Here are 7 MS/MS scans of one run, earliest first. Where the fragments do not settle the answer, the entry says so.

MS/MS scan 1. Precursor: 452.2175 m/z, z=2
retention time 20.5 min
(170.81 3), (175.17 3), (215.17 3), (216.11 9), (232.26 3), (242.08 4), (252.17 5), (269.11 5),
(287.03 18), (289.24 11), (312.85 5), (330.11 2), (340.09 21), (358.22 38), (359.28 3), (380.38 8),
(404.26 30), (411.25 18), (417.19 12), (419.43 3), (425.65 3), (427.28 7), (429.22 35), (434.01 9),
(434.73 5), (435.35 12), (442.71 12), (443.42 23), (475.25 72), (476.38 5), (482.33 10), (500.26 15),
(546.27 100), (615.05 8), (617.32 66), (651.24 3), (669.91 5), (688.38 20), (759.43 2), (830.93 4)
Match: SGAAAAADGGR (almost certain, 99%)
Matched peaks: y1 175.17; y2 232.26; y3 289.24; y4 404.26; y5 475.25; y6 546.27; y7 617.32; y8 688.38; y9 759.43; y9^2 380.38; b3 216.11; b4 287.03; b5 358.22; b6 429.22; b7 500.26; y2-NH3 215.17; b4-H2O 269.11; b5-H2O 340.09; b6-H2O 411.25; b7-H2O 482.33; a5 330.11; parent-H2O^2 443.42; b5 isotope 359.28; y5 isotope 476.38

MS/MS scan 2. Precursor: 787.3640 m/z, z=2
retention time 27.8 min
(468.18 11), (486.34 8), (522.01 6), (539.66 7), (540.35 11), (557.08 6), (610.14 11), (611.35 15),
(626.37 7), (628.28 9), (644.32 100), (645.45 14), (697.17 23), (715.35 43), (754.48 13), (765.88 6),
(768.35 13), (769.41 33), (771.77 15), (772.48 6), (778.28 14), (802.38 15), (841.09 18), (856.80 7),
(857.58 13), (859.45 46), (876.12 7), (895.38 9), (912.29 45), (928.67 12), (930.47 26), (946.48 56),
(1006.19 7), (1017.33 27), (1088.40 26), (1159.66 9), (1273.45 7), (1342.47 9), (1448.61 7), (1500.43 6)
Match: SAAANAAASGSAPEADGR (almost certain, 99%)
Matched peaks: y6 644.32; y8 802.38; y9 859.45; y10 946.48; y11 1017.33; y12 1088.40; y13 1159.66; y14 1273.45; b6 486.34; b8 628.28; b10 772.48; b12 930.47; b16 1342.47; y6-H2O 626.37; b6-H2O 468.18; b7-NH3 540.35; b8-NH3 611.35; b10-H2O 754.48; y7 or b9 715.35; parent-H2O^2 778.28; y6 isotope 645.45

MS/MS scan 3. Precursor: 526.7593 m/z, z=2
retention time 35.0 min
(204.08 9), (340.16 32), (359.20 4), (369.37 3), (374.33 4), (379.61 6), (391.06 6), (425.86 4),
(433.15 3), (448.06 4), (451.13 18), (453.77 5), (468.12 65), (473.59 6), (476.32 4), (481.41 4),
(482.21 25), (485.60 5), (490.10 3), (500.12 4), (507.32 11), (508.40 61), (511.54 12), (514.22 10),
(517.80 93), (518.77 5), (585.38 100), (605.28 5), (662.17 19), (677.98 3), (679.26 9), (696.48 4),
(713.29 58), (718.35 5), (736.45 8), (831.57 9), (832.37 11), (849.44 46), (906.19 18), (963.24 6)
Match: GPGQQGPGGLGGA (almost certain, 99%)
Matched peaks: y3 204.08; y5 374.33; y8 585.38; y9 713.29; b4 340.16; b5 468.12; b8 679.26; b9 736.45; b10 849.44; b11 906.19; b12 963.24; b5-NH3 451.13; b6-H2O 507.32; b7-NH3 605.28; b8-NH3 662.17; b9-H2O 718.35; b10-H2O 831.57; b10-NH3 832.37; parent-H2O^2 517.80

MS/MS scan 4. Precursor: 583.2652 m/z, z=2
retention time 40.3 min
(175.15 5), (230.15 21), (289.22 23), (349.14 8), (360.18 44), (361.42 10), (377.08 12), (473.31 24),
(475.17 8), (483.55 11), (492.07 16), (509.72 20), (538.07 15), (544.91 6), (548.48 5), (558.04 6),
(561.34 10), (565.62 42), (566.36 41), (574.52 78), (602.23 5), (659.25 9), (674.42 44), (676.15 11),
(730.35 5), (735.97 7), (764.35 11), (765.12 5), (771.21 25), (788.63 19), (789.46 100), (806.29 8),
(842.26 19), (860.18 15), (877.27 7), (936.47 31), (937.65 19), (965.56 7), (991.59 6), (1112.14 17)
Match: N(deam)NFDSNLANR (about even, 50%); NN(deam)FDSNLANR (about even, 50%)
Matched peaks (top candidate): y1 175.15; y2 289.22; y3 360.18; y4 473.31; y6 674.42; y7 789.46; y8 936.47; b2 230.15; b3 377.08; b4 492.07; b7 806.29; b8 877.27; b9 991.59; b4-NH3 475.17; b5-H2O 561.34; a3 349.14; parent-H2O^2 574.52; y8 isotope 937.65

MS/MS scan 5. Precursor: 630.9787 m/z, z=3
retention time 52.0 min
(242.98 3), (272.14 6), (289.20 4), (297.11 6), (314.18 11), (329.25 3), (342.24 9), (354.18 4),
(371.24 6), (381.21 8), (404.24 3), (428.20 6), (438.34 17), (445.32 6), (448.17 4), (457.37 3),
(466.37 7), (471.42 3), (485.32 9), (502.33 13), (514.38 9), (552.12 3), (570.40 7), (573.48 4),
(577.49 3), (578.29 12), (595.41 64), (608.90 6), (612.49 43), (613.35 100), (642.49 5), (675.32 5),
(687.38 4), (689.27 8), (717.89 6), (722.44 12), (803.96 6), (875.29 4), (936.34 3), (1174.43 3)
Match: AAAAYGGLGGFGAGQQGPGQR (highly likely, 90%)
Matched peaks: y4 457.37; y5 514.38; y6 642.49; y13^2 608.90; y16^2 722.44; y17^2 803.96; y19^2 875.29; b5 448.17; b8 675.32; b16^2 689.27; b17^2 717.89; y3-H2O 342.24

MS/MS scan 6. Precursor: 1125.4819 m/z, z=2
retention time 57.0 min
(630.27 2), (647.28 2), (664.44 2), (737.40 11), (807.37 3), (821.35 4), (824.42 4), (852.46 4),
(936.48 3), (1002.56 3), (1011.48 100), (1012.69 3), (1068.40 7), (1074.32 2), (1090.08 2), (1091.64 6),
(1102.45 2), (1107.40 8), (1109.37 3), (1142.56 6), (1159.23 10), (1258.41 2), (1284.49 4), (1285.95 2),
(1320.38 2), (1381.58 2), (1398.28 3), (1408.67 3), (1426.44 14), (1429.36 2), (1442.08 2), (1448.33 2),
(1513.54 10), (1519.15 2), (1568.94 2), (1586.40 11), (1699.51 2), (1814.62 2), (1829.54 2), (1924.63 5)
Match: NNPPQIC(cam)PAVC(cam)FN(deam)GC(cam)VC(cam)NK (almost certain, 99%)
Matched peaks: y6 737.40; y7 852.46; y9 1159.23; y10 1258.41; y12 1426.44; y13 1586.40; y16 1924.63; y17^2 1011.48; y18^2 1068.40; b6 664.44; b7 824.42; b10 1091.64; b13 1513.54; b6-NH3 647.28; b7-NH3 807.37; b10-NH3 1074.32

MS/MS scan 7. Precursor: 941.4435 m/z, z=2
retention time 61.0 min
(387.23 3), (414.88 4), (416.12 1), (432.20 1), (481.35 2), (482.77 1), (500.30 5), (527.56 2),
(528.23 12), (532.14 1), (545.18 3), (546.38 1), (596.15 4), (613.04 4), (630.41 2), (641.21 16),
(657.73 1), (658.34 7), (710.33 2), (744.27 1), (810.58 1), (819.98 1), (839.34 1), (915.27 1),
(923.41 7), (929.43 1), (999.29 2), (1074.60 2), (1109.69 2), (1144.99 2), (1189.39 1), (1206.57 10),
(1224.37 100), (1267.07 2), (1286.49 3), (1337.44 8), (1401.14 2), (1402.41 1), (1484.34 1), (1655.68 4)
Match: LIGNFIPQC(cam)ENN(deam)GNYK (highly likely, 90%); LIGNFIPQC(cam)ENNGN(deam)YK (less likely, 5%)
Matched peaks (top candidate): y5 596.15; y6 710.33; y8^2 500.30; y10 1224.37; y11 1337.44; y14 1655.68; b5 545.18; b6 658.34; b11 1286.49; b5-NH3 528.23; b6-NH3 641.21; a6 630.41

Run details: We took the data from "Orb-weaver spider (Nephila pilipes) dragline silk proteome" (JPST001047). In terms of species, the sample is from Nephila pilipes. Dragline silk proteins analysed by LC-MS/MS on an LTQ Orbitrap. Sample details: material: dragline silk. Digestion protease: trypsin. Instrument of acquisition: LTQ Orbitrap. MS2 resolution: low (0.5 m/z tolerance).